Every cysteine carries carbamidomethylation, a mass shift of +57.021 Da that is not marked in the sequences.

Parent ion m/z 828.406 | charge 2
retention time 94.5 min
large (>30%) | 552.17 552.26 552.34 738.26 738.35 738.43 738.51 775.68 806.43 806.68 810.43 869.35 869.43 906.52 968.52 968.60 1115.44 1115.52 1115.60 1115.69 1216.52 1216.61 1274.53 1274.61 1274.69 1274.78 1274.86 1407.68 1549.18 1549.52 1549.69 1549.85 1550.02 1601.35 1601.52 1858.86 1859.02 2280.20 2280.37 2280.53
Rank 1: EIALNDYVWGIEPH - 40%
Observed mass: 1654.797 Da
Identified fragments: 552.26 [y5]; 738.35 [y6]; 1115.52 [y9]; 1274.69 [b11]

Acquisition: The study covers Mycoplasmoides genitalium G37 and Mycoplasma mycoides subsp. capri str. GM12. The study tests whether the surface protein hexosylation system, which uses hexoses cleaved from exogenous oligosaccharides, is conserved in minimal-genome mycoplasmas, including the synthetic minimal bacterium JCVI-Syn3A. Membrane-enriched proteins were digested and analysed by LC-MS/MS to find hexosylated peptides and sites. Recorded for this sample: strain: JCVI-Syn3A; material: membrane-enriched cell fraction; genotype: synthetic minimal genome; medium: SP4 medium with 3 mg/mL maltose; time: stationary phase; extract: trypsin/Lys-C digest, C18 cleanup. enzyme=trypsin. The peptides were measured on LTQ Orbitrap Velos Pro. Fragment m/z values are accurate only to about 0.5.